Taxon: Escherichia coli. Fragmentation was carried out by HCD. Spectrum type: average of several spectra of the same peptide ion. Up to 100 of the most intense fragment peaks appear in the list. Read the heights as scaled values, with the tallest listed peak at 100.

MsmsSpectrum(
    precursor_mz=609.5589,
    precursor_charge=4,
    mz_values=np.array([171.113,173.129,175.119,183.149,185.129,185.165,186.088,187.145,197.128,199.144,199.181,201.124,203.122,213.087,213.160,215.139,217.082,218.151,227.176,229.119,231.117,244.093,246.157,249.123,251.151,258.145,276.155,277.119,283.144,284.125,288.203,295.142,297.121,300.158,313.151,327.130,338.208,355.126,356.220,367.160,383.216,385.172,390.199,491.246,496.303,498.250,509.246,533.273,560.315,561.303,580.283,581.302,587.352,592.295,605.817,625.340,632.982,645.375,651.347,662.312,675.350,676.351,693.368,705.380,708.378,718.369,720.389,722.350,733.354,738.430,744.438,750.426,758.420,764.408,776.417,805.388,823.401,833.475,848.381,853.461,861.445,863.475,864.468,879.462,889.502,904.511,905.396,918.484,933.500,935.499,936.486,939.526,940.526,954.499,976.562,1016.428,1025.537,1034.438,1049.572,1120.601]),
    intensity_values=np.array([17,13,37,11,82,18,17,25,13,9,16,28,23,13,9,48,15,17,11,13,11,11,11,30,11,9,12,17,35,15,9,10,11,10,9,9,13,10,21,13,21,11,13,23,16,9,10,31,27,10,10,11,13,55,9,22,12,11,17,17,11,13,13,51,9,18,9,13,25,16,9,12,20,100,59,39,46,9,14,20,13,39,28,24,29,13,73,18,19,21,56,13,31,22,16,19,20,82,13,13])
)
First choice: VMIHQPLGGYQ[Deamidated]GQATDIEIHAR, probability 85%; VMIHQ[Deamidated]PLGGYQGQATDIEIHAR, probability 5%; VMIHQPLGGYQGQ[Deamidated]ATDIEIHAR, probability 5%
The site of the modification is ambiguous.
Modifications: deamidation on Q11
Chemical formula: C106H167N31O33S
Share of listed intensity explained: 17%
Cleavages seen: 12 of 21
Protein: ATP-dependent Clp protease proteolytic subunit (clpP, P0A6G7)
Residues: 133-154
Organism: Escherichia coli
Order not shown by the fragments: V1-M2, I3-G9, Y10-Q11, G12-Q13
Peak assignments, taking the likeliest candidate: {"y1": 175.119, "a2": 203.122, "b2": 231.117, "y2": 246.157, "y3": 383.216, "y4": 496.303, "b5-17": 592.295, "y11^2": 605.817, "y5": 625.340, "y6": 738.430, "y7": 853.461, "b9": 933.500, "y8-18": 936.486, "y8": 954.499, "y9": 1025.537}